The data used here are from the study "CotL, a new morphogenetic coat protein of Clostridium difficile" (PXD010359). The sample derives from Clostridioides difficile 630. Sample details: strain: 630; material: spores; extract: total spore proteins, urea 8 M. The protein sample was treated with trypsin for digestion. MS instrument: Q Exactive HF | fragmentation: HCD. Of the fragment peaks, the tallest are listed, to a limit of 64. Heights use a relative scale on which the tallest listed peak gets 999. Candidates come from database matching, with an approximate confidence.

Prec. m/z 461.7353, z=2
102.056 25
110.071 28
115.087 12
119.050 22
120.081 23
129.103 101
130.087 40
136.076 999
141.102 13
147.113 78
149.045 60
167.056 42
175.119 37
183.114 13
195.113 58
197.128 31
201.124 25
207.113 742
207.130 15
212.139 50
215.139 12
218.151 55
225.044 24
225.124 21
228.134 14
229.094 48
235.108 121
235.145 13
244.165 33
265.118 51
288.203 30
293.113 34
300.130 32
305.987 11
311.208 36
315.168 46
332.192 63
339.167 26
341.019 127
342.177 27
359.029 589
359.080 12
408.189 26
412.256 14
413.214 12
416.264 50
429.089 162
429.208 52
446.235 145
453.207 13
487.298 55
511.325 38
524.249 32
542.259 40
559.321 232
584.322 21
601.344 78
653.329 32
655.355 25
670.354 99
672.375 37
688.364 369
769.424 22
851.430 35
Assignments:
| m/z | ion |
|---|---|
| 102.056 | immonium E |
| 129.103 | y1-H2O+ |
| 130.087 | y1-NH3+ |
| 136.076 | immonium Y |
| 147.113 | y1+ |
| 201.124 | y2-NH3+ |
| 207.113 | a2+ |
| 218.151 | y2+ |
| 228.134 | int(LN) |
| 229.094 | int(NN) |
| 235.108 | b2+ |
| 265.118 | int(YE-CO) |
| 293.113 | int(YE) |
| 300.130 | int(NNA) |
| 315.168 | y3-NH3+ |
| 332.192 | y3+ |
| 342.177 | int(LNN) |
| 413.214 | int(LNNA) |
| 429.208 | y4-NH3+ |
| 446.235 | y4+ |
| 559.321 | y5+ |
| 670.354 | y6-H2O+ |
| 688.364 | y6+ |
| 851.430 | y7+ |
Interpretation: AYELNNAK
ID confidence: 99%
Modifications: none
Formula: C40H63N11O14
Error: +0.5 ppm
Share of listed intensity explained: 63%
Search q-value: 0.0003
Source protein: Stage V sporulation protein D (Sporulation-specific penicillin-binding protein) (spoVD, Q182Z0)
Position in protein: 235-242
Organism: Clostridioides difficile
Observed mass: 921.456 Da